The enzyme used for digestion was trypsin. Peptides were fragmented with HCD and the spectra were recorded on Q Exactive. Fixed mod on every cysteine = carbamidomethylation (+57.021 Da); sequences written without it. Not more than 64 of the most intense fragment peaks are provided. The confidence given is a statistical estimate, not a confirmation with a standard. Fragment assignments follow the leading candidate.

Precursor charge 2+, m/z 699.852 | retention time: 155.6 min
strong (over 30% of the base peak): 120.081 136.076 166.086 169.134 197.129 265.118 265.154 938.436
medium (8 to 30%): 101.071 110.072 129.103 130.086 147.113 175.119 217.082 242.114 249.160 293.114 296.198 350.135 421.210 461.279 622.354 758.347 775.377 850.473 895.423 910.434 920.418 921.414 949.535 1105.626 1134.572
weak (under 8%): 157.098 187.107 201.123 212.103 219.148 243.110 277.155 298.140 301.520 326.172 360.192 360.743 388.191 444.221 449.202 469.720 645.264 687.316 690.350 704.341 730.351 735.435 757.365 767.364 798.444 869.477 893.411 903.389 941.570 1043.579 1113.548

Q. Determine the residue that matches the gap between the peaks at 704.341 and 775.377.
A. Taking the difference yields 71.036, in agreement with alanine (A), residue mass 71.037.

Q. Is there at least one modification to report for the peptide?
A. The answer is no.

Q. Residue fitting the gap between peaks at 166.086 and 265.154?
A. They sit 99.068 apart, and that matches valine (V) (residue mass 99.068).

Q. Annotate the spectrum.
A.
y1 +F 166.086
y2 +V 265.154
y4 +PV 461.279
b2 +YL 277.155
b7 704.341
b8 +A 775.377
b9 +Y 938.436
b11 +PV 1134.572
b7-17 687.316
b8-18 757.365
b8-17 758.347
b9-18 920.418
b9-17 921.414
a2 249.160
PV-28 internal 169.134
PV internal 197.129
QN internal 243.110
PVV internal 296.198
YPV internal 360.192
imm. Q 101.071
imm. F 120.081
imm. Y 136.076

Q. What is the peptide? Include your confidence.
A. {"YLAGQNGAYPVVF": "90%"}

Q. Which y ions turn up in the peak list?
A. y1, y2 and y4.

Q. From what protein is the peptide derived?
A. Armadillo repeat containing 6 (ARMC6, A0A8V1AHQ0, Gallus gallus), residues 142 to 154.